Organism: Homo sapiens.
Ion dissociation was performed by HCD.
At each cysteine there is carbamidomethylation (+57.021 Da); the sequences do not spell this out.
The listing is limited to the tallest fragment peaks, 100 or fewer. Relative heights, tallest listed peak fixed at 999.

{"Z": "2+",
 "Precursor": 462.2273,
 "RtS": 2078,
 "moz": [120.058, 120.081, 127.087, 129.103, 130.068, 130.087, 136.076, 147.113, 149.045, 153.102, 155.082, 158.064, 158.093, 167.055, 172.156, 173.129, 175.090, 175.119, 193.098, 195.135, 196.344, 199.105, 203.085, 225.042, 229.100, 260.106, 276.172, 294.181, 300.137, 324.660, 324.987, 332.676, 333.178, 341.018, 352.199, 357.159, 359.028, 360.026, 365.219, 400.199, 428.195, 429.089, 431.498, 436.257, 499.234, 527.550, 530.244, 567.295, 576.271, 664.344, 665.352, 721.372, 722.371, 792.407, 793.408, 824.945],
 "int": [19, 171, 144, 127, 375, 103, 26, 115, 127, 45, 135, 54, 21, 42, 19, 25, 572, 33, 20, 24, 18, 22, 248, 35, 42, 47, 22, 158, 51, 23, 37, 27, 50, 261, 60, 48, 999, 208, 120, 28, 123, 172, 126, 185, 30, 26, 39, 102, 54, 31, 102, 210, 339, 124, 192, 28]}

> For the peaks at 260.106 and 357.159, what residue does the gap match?
The gap equals 97.053 and corresponds to proline (P), which has a residue mass of 97.053.

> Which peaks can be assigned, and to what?
120.08: imm F, 129.10: y1-H2O, 130.09: y1-NH3, 147.11: y1, 175.09: a2, 203.09: b2, 260.11: b3, 276.17: y2-H2O, 294.18: y2, 300.14: internal PMA, 332.68: y6²⁺, 357.16: b4, 365.22: y3, 436.26: y4, 567.30: y5, 664.34: y6, 721.37: y7, 792.41: y8

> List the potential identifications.
MAGPMAAFK (confidence 99%)